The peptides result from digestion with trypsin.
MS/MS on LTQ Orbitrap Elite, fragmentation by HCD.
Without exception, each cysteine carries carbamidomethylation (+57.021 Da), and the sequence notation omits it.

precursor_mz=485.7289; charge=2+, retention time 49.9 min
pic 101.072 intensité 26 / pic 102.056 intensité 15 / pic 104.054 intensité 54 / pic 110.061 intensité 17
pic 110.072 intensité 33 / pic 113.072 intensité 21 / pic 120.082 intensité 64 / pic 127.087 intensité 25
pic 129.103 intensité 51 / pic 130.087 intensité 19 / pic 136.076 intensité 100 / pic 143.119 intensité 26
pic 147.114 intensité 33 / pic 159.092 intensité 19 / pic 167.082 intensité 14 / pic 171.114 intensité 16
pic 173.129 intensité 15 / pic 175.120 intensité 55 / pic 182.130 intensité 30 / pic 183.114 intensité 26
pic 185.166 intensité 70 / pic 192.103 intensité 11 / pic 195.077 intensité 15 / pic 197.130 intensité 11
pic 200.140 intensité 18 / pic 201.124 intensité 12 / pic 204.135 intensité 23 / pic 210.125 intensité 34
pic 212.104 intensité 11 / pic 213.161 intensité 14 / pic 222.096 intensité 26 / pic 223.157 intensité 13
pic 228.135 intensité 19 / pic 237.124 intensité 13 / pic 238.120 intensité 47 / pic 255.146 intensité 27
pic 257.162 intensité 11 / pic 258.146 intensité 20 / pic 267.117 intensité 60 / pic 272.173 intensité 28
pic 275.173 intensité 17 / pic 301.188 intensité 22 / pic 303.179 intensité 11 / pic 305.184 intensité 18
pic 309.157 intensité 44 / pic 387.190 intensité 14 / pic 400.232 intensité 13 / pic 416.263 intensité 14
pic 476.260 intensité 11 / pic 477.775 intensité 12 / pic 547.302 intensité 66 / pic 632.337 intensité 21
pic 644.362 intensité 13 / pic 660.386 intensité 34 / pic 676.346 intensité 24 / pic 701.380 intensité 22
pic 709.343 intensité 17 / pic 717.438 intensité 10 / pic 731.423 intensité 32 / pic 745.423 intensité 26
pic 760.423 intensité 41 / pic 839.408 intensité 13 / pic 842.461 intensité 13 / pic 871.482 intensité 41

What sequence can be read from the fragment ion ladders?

Since the precursor at m/z 485.7289 has charge 2+, its neutral mass is 969.443 Da.

Stepping through the y ions from the C-terminus, beginning from water plus a proton (19.018):
y1 147.114: +128.096 = K
y2 204.135: +57.021 = G
y3 305.184: +101.049 = T
y 676.346: +371.162 = residues left unassigned
y 839.408: +163.062 = Y
Remaining mass between the last y ion and MH+: 131.04 = M

What the steps support is MY[371.162 Da]TGK; they leave the rest open.

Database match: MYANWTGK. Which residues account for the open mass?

371.162 Da is ANW, whose residues add up to 371.159.
The whole peptide comes to 969.438 Da, against 969.443 measured.

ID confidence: firm, 99%
Ion assignments: 104.05 imm(M); 129.10 y1-H2O; 130.09 y1-NH3; 136.08 imm(Y); 147.11 y1; 159.09 imm(W); 204.14 y2; 267.12 a2; 305.18 y3; 676.35 y6; 839.41 y7